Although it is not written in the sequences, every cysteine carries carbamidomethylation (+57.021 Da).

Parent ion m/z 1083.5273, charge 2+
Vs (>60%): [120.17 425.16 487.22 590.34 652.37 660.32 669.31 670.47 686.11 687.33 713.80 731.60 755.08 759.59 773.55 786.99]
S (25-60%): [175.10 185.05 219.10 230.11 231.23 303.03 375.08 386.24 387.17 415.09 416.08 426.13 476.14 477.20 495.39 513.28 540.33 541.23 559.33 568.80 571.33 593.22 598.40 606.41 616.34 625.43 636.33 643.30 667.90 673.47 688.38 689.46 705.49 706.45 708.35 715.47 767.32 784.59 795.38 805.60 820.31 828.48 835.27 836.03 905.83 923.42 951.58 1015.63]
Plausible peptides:
- FATTQGVPQTLVQSDGDM[+15.9949]VR	0.90
Mods: oxidation on M18; Precursor mass error: -1.0 ppm; Share of listed intensity explained: 19%; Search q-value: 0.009; Protein: Ribonuclease J (HKX05_02275, A0A7Y7QSE5); Observed mass: 2165.040 Da
Fragment ions:
175.10,y1
219.10,b2
593.22,y5
606.41,b6
687.33,b7-H2O
688.38,b7-H2O isotope
705.49,b7
708.35,y6
731.60,y13++
795.38,y7
923.42,y8

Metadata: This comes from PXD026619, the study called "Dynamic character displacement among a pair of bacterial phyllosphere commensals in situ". The study's record names Rhizobium sp. Leaf68 and Sphingomonas sp. Leaf257. The protease used was trypsin. The measurements used Orbitrap Fusion as the mass spectrometer and HCD for fragmentation. MS2 resolution: low (0.5 m/z tolerance).